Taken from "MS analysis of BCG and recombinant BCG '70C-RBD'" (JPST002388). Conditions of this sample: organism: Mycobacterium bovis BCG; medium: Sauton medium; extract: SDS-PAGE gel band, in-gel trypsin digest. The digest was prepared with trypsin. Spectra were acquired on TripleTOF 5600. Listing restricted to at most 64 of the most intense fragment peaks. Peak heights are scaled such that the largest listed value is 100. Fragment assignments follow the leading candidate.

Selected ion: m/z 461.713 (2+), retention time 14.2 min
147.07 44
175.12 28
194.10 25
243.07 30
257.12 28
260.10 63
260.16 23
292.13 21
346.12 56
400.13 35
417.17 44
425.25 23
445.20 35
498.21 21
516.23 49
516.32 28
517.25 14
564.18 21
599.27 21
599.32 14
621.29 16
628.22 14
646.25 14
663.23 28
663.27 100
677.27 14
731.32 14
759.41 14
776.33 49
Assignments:
mz,ion
147.07,y2 +GA
260.16,y3 +I
260.10,b2 +VC(cam)
445.20,b4 +GQ
516.23,b5 +A
663.27,b6 +M(ox)
776.33,b7 +I
599.32,y7-CH4SO
498.21,b5-H2O
599.27,b6-CH4SO
646.25,b6-NH3
257.12,internal GQA
346.12,internal C(cam)GQ
Ranked matches:
#1 VC(cam)GQAM(ox)IGA - 90%
Molecular formula: C36H63N11O13S2; Theoretical neutral mass: 921.4048 Da; Bond coverage: 5 of 8; Measured neutral mass: 921.411 Da; Residues the ladder does not order: V1-C2, G3-Q4, G8-A9